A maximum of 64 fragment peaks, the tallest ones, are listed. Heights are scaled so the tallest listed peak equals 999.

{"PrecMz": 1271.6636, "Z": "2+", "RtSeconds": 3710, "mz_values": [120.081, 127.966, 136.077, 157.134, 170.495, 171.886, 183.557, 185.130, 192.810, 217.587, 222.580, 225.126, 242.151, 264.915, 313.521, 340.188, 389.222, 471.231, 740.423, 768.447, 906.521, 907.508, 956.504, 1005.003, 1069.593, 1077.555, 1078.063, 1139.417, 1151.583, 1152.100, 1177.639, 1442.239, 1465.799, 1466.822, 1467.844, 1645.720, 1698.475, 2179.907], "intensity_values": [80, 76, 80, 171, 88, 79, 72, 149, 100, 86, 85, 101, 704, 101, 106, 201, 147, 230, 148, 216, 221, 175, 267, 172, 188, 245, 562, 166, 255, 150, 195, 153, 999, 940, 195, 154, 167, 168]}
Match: IQFPIEMSMPWILTDHILETK
ID confidence: fairly confident
Mods: none
Molecular formula: C118H184N26O32S2
Precursor mass error: +4.5 ppm
Cleavages seen: 6 of 20
Neutral mass: 2541.313 Da
Order not shown by the fragments: I1-Q2, P4-M9, P10-I12, T14-D15, H16-K21
Peaks accounted for:
  740.423 y6
  956.504 y8
  1069.593 y9
  1465.799 y12
  1077.555 y18^2
  242.151 b2
  389.222 b3
  225.126 b2-NH3
  340.188 internal PIE
  471.231 internal PIEM
  120.081 immonium F
  1078.063 y18^2+i

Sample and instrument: Sampled organism(s): Homo sapiens. enzyme=trypsin. Fragmentation was done with HCD.